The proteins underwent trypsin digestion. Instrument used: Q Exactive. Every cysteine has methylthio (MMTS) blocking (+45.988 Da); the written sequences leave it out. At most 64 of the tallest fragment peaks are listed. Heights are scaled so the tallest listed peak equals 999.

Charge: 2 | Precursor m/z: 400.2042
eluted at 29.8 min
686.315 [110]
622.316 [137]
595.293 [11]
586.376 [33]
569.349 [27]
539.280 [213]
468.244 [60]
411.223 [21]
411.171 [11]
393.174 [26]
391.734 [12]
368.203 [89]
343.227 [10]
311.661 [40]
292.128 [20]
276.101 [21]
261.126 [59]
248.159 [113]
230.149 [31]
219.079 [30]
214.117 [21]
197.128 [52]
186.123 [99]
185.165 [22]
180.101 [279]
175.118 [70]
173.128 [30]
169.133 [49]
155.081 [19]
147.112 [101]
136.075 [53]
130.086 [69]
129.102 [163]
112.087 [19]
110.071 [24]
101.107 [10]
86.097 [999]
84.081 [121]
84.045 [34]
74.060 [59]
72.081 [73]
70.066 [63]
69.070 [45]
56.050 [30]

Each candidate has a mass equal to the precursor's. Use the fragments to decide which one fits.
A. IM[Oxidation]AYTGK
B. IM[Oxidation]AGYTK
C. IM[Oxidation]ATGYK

B
Totals of matched b and y ions: 5 for A, 7 for B and 5 for C.

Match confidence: 99%
Explained peaks: imm T = 74.060, imm K-NH3 = 84.081, imm L/I = 86.097, imm K = 101.107, y1-H2O = 129.102, y1-NH3 = 130.086, imm Y = 136.075, y1 = 147.112, b2-CH4SO = 197.128, internal M[Oxidation]A = 219.079, y2-H2O = 230.149, y2 = 248.159, b2 = 261.126, internal M[Oxidation]AG = 276.101, internal AGY = 292.128, p-CH4SO^2+ = 368.203, internal AGYT = 393.174, y3 = 411.223, y4 = 468.244, y5 = 539.280, y6-CH4SO = 622.316, y6 = 686.315